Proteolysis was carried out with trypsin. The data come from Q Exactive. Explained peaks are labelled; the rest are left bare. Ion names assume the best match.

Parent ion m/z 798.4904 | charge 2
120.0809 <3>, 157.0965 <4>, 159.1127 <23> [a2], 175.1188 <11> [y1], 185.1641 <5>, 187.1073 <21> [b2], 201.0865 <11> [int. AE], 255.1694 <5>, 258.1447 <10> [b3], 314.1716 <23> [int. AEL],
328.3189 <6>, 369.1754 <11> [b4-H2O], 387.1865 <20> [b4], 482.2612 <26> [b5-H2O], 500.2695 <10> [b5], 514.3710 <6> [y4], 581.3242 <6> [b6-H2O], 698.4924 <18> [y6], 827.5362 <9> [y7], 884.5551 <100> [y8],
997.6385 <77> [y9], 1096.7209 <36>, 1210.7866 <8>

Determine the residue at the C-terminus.
R = arginine.

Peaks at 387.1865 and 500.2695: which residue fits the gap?
The separation is 113.0830, consistent with leucine or isoleucine (L/I) at residue mass 113.0841.

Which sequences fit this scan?
SVAELVLGEAILLLR, 99%

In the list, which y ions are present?
y1, y4, y6, y7, y8 and y9.

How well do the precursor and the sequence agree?
Since the calculated m/z is 798.4902, the error works out to +0.3 ppm.

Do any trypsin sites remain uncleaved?
No, none.

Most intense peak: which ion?
That peak, m/z 884.5551, is y8: the last 8 residues (GEAILLLR), charge 1+.